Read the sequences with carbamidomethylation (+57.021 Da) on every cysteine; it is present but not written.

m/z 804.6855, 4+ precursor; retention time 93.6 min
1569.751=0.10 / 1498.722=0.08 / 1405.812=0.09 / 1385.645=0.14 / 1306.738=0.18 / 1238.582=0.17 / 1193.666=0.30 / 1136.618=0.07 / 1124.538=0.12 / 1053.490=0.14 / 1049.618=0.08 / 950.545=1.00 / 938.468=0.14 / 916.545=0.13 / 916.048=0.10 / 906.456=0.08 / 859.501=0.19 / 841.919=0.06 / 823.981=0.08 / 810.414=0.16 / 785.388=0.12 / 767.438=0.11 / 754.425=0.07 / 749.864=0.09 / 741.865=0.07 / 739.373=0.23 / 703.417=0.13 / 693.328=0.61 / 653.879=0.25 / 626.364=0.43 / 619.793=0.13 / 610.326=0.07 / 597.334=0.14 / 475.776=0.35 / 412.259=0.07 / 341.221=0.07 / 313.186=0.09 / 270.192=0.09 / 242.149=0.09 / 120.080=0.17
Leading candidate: RLPNEEAQDANFLAIQVLGSVPVQPPKER
Confidence in the match: confident, 99%
Other possibilities: none found
PTMs: none
Calculated mass: 3214.7099 Da
Mass error: +0.9 ppm
Explained intensity: 97%
Protein's organism: Toxoplasma gondii
Order not fixed by the main ion series: R1-L2, P3-E5, G19-S20, P22-V23, P25-R29
Fragment ions: 626.36 [y5], 754.43 [y6], 950.55 [y8], 475.78 [y8++], 1049.62 [y9], 1193.67 [y11], 597.33 [y11++], 1306.74 [y12], 653.88 [y12++], 1405.81 [y13], 703.42 [y13++], 767.44 [y14++], 823.98 [y15++], 859.50 [y16++], 916.05 [y17++], 270.19 [b2], 610.33 [b5], 739.37 [b6], 810.41 [b7], 938.47 [b8], 1053.49 [b9], 1124.54 [b10], 1238.58 [b11], 619.79 [b11++], 1385.65 [b12], 693.33 [b12++], 1498.72 [b13], 749.86 [b13++], 1569.75 [b14], 785.39 [b14++], 841.92 [b15++], 242.15 [internal-IQ], 313.19 [internal-AIQ], 341.22 [internal-IQV], 412.26 [internal-AIQV], 120.08 [imm F], 916.55 [y17++ iso1]

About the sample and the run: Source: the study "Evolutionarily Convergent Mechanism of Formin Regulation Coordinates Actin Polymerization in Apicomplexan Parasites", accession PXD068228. Species of origin: Toxoplasma gondii ME49. Sample details: strain: ME49; extract: in-gel tryptic digest. The protease used was trypsin. Acquired on Orbitrap Eclipse.